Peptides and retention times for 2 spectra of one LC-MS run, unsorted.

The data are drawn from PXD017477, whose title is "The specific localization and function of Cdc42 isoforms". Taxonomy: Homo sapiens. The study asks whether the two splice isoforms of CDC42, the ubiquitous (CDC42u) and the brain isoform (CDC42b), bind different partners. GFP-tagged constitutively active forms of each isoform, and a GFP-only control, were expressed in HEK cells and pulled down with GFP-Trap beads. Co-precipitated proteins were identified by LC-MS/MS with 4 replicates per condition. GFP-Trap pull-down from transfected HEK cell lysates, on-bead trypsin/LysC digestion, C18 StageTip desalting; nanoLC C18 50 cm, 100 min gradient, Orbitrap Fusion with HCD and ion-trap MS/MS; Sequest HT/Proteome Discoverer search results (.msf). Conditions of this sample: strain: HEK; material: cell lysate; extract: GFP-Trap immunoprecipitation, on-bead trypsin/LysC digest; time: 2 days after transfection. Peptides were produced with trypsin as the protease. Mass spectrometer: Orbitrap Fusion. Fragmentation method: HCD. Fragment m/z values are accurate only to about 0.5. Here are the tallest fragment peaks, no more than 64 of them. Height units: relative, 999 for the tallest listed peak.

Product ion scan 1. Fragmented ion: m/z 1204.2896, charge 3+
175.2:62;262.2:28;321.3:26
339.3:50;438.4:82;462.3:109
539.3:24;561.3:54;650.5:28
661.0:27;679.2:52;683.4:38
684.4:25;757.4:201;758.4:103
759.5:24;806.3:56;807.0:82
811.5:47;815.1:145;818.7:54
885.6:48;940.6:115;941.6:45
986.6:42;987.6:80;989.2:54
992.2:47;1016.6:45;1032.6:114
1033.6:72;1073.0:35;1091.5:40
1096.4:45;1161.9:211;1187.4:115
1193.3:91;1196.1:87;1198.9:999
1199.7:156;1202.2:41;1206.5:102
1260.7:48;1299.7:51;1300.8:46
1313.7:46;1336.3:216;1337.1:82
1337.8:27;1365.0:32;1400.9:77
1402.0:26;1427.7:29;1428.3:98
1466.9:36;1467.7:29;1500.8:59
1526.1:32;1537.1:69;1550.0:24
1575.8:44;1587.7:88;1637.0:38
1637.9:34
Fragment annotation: 175.2 (y(1) +R) | 262.2 (y(2) +S) | 462.3 (y(4) +SI) | 561.3 (y(5) +V) | 757.4 (y(7) +PV) | 885.6 (y(8) +K) | 986.6 (y(9) +T) | 1299.7 (y(12) +PSE) | 650.5 (y(12)++) | 1500.8 (y(15) +GSG) | 815.1 (y(16)++ +Q) | 987.6 (y(19)++ +TED) | 1073.0 (y(21)++ +GN) | 1187.4 (y(23)++ +TQ) | 1336.3 (y(26)++ +PSI) | 1400.9 (y(27)++ +E) | 1587.7 (y(31)++) | 1637.0 (y(32)++ +V) | 1161.9 (y(34)+++ +PL) | 339.3 (b(3) +KPL) | 438.4 (b(4) +V) | 539.3 (b(5) +T) | 683.4 (b(7) +GS) | 811.5 (b(8) +K) | 940.6 (b(9) +E) | 1466.9 (b(14)) | 992.2 (b(19)++) | 1427.7 (b(28)++) | 321.3 (b(3)-H2O) | 1196.1 (b(24)-H2O++) | 758.4 (y(7) isotope) | 941.6 (b(9) isotope) | 1300.8 (y(12) isotope) | 1467.7 (b(14) isotope)
Best candidate: KPLVTGSKEPSITQGNTEDQGSGPSETKPVVSISR (prob. 99%)
Eluted at 32.7 min

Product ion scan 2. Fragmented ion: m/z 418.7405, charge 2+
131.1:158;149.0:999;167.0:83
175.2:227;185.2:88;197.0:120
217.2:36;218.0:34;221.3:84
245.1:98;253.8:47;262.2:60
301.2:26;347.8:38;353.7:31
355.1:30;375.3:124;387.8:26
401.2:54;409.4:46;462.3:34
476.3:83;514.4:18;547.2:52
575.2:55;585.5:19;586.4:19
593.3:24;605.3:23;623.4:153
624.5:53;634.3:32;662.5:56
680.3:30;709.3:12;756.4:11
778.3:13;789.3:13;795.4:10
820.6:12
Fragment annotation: 175.2 (y(1) +R) | 262.2 (y(2) +S) | 375.3 (y(3) +I) | 476.3 (y(4) +T) | 623.4 (y(5) +F) | 462.3 (b(4)) | 575.2 (b(5) +I) | 662.5 (b(6) +S) | 245.1 (y(2)-NH3) | 605.3 (y(5)-H2O) | 197.0 (b(2)-NH3) | 634.3 (a(6)) | 624.5 (y(5) isotope)
Best candidate: GRFTISR (prob. 90%)
Eluted at 18.5 min